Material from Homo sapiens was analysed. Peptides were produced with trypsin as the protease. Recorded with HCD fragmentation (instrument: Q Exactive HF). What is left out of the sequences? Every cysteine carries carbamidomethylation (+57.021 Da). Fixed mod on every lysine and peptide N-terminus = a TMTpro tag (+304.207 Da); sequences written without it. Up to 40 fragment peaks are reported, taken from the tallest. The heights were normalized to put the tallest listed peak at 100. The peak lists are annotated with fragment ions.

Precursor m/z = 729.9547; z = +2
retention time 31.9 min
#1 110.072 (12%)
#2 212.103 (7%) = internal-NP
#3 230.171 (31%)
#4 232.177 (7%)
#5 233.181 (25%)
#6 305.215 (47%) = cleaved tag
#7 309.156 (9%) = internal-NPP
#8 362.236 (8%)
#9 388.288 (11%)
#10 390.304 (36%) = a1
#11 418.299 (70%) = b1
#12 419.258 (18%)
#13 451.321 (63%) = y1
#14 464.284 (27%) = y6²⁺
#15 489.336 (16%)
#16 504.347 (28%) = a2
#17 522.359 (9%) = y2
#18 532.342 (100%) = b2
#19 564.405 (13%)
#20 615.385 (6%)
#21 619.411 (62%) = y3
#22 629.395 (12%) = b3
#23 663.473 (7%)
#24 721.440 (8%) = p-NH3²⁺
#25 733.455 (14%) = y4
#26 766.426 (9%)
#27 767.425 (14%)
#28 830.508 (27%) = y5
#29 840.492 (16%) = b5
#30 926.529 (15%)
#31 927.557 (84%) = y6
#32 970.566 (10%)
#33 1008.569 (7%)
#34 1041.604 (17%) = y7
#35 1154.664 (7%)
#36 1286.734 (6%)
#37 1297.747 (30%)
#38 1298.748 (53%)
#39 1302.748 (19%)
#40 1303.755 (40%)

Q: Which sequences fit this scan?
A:
1. INPPNPAK (very strong)

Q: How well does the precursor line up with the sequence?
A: +6.6 ppm, based on a calculated m/z of 729.9498.

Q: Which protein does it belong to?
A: mRNA export factor RAE1 (RAE1, P78406), residues 245 to 252.